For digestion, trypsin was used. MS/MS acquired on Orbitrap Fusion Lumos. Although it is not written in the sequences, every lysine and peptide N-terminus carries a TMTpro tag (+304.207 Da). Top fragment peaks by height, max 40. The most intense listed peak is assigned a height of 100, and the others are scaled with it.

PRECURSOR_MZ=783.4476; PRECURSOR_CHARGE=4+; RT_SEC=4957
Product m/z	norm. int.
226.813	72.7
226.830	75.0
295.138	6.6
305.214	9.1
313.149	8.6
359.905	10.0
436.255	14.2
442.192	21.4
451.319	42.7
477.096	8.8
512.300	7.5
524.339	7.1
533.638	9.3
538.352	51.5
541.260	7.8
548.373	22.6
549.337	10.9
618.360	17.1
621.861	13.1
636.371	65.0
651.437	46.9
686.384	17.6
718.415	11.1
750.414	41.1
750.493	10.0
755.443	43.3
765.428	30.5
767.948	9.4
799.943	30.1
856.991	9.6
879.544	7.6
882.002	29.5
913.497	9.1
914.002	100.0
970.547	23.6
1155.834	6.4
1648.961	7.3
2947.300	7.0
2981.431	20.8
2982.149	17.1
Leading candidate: KINMM[Oxidation]EQVLDIPSQEVISK 55%; else KINM[Oxidation]MEQVLDIPSQEVISK 45%
Observed mass: 3129.761 Da
Fragment ions for the leading candidate:
internal PSQ-18	295.138
intact tag	305.214
internal PSQ	313.149
internal PSQE	442.192
y1	451.319
y2	538.352
internal PSQEV	541.260
b5^2	621.861
y3	651.437
b6^2	686.384
b7^2	750.414
y4	750.493
b8^2	799.943
y5	879.544
b10^2	914.002
b11^2	970.547